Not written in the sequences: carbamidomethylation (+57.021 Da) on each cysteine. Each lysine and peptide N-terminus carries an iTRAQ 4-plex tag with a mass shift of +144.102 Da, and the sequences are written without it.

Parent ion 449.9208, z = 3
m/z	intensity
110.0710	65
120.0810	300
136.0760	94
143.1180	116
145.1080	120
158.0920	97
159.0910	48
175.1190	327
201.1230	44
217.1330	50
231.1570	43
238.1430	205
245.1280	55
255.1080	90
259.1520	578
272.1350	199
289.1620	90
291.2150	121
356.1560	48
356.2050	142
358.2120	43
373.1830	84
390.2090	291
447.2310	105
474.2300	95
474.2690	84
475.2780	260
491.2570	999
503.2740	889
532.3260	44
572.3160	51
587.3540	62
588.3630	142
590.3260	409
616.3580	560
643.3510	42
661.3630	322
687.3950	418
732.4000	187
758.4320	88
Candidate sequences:
- NPFLAAVTTNR - near certain, 99%
Mods: only the fixed ones
Bonds covered: 10 of 10
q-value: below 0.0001
From protein: NADPH--cytochrome P450 reductase (Por, P37040)
Residues: 280-290
Protein's organism: Mus musculus
Residues the ladder does not order: none
Annotation:
  120.0810 imm(F)
  145.1080 cleaved tag
  158.0920 y1-NH3
  175.1190 y1
  201.1230 internal VT
  217.1330 internal PF-CO
  231.1570 a1
  245.1280 internal PF
  259.1520 b1
  272.1350 y2-NH3
  289.1620 y2
  356.2050 b2
  358.2120 internal PFL
  373.1830 y3-NH3
  390.2090 y3
  474.2300 y4-NH3
  475.2780 a3
  491.2570 y4
  503.2740 b3
  572.3160 y5-H2O
  588.3630 a4
  590.3260 y5
  616.3580 b4
  643.3510 y6-H2O
  661.3630 y6
  687.3950 b5
  732.4000 y7
  758.4320 b6

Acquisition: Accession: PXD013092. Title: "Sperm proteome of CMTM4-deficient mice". Organism of origin: Mus musculus. Sample conditions: material: sperm; itraq mix: Cmtm4 knockout and wild type. Enzymatic digestion was performed using trypsin. MS used: Q Exactive.